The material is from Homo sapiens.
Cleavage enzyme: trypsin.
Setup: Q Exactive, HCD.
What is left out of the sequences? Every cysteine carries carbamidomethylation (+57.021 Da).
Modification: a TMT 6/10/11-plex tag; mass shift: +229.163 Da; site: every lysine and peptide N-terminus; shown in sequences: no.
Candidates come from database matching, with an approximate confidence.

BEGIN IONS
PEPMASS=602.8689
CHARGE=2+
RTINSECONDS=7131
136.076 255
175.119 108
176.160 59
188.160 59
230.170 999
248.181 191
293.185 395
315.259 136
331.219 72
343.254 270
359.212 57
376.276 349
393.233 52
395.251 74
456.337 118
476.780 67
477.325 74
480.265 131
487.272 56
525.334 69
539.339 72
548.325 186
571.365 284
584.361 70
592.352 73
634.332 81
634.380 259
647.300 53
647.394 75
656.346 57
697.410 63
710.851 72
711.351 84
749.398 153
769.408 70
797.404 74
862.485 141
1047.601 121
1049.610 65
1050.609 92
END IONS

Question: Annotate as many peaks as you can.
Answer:
376.276  y1 +K
749.398  y5
862.485  y6 +L
343.254  b1 +I
456.337  b2 +L
571.365  b3 +D
697.410  b5-H2O
315.259  a1
230.170  tag ion

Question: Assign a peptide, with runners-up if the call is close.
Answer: ILDSGNK
Match confidence: good